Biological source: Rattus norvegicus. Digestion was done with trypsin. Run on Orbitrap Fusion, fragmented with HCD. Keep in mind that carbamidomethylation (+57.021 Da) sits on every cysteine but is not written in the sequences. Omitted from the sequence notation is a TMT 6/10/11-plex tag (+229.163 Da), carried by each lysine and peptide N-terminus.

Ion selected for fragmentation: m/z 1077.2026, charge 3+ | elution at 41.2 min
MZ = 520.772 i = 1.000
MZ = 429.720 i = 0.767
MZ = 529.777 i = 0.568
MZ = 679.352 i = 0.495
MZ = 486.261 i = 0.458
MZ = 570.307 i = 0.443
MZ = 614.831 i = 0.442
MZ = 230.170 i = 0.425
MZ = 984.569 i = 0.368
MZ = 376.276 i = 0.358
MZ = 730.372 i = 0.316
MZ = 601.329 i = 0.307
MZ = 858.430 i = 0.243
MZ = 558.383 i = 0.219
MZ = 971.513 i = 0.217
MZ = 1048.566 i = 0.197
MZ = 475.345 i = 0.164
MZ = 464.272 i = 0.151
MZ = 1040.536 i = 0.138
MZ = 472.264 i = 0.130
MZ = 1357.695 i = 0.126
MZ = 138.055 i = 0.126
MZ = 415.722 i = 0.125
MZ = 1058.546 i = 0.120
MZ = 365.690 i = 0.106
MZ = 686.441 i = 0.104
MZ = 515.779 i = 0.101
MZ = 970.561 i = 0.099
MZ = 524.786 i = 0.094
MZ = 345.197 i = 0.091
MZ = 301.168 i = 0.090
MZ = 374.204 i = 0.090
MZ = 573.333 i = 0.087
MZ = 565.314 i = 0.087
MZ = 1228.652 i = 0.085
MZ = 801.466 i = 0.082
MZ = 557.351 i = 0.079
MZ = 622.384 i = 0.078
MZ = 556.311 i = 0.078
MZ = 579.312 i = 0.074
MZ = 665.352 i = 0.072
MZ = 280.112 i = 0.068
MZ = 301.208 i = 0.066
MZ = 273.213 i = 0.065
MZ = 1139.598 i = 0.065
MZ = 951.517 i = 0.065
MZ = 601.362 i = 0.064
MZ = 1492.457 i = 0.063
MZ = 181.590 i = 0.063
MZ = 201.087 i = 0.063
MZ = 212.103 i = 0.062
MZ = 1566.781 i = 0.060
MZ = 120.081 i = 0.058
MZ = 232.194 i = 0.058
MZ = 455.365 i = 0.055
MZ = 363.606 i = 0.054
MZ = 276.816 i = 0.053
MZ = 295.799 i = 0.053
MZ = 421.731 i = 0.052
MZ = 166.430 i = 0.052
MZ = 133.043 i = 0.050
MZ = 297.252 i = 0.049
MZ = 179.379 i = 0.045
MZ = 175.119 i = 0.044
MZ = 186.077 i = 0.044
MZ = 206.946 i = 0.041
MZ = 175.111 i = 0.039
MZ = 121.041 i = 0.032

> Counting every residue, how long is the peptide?
24 residues long.

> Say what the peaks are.
| m/z | ion |
|---|---|
| 376.28 | y1 +K |
| 475.35 | y2 +V |
| 622.38 | y3 +M[+15.9949] |
| 951.52 | y6 +NSQ |
| 1048.57 | y7 +P |
| 524.79 | y7^2+ |
| 301.21 | b1 +A |
| 464.27 | b2 +Y |
| 601.33 | b3 +H |
| 301.17 | b3^2+ |
| 730.37 | b4 +E |
| 365.69 | b4^2+ |
| 858.43 | b5 +Q |
| 429.72 | b5^2+ |
| 971.51 | b6 +L |
| 486.26 | b6^2+ |
| 1058.55 | b7 +S |
| 529.78 | b7^2+ |
| 579.31 | b8^2+ +V |
| 1228.65 | b9 +A |
| 614.83 | b9^2+ |
| 1357.70 | b10 +E |
| 679.35 | b10^2+ |
| 558.38 | y3-CH4SO |
| 686.44 | y4-CH4SO |
| 984.57 | y7-CH4SO |
| 515.78 | y7-H2O^2+ |
| 1040.54 | b7-H2O |
| 520.77 | b7-H2O^2+ |
| 1139.60 | b8-H2O |
| 570.31 | b8-H2O^2+ |
| 273.21 | a1 |
| 573.33 | a3 |
| 201.09 | internal AE |
| 212.10 | internal PN |
| 120.08 | immonium F |
| 133.04 | immonium C(cam) |
| 230.17 | cleaved tag |

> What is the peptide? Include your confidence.
1) AYHEQLSVAEITSSCFEPNSQM[+15.9949]VK - 0.99

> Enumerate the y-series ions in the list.
y1, y2, y3, y6 and y7.